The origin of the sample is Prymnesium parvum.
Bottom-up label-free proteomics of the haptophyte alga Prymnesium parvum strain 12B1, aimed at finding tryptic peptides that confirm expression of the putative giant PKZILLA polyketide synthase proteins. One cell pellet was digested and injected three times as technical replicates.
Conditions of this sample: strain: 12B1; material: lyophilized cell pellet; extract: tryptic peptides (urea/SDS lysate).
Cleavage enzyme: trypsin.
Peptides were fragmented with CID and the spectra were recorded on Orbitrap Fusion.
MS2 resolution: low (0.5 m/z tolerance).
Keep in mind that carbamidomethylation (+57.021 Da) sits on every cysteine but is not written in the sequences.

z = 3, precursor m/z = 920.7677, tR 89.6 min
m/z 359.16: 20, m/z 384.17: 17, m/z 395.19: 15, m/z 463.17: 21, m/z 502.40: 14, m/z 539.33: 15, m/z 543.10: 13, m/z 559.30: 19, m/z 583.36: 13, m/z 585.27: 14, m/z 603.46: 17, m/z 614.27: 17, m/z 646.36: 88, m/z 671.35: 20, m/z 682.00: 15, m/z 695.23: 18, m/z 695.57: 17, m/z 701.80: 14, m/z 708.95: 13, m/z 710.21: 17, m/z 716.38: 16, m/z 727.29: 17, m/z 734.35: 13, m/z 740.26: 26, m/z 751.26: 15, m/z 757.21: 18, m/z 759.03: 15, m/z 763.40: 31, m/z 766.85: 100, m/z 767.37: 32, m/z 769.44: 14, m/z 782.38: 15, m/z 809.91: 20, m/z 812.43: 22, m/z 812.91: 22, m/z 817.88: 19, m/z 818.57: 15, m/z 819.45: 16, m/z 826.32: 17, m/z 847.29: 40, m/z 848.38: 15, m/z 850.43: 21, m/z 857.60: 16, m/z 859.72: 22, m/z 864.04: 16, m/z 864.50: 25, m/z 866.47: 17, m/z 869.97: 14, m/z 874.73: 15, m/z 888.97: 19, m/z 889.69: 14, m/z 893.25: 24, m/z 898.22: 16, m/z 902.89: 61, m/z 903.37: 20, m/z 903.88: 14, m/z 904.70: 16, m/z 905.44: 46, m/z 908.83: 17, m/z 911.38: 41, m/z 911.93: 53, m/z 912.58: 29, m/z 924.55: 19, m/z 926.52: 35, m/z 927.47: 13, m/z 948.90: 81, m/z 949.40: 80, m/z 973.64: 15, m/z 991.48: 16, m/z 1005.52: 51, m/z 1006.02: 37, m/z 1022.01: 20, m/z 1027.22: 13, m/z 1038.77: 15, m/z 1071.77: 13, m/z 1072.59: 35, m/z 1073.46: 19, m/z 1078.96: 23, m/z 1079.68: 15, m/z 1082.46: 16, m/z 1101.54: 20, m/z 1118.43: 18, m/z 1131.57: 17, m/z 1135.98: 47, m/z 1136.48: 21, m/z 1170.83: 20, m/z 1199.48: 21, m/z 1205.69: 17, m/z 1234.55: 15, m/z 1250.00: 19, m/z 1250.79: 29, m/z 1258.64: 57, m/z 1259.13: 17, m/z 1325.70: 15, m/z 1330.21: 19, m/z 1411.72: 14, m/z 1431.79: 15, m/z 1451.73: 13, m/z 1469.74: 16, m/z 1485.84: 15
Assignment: LMNMNFLSADSSSAPGGRPAAGAMGPPR (90%)
Mods: none | Share of listed intensity explained: 26% | Bonds covered: 12 of 27 | Source protein: Uncharacterized protein (AB1Y20_002905, A0AB34JCZ1) | Protein positions: 290-317 | Organism: Prymnesium parvum | Measured neutral mass: 2759.281 Da
Fragment ions:
924.55	y10
646.36	y14++
682.00	y15++
869.97	y19++
905.44	y20++
948.90	y21++
1005.52	y22++
1078.96	y23++
1135.98	y24++
1258.64	y26++
359.16	b3
751.26	b6
864.50	b7
1469.74	b14
1038.77	b21++
847.29	b7-NH3
812.43	y18++ or b16++
848.38	b7-NH3 13C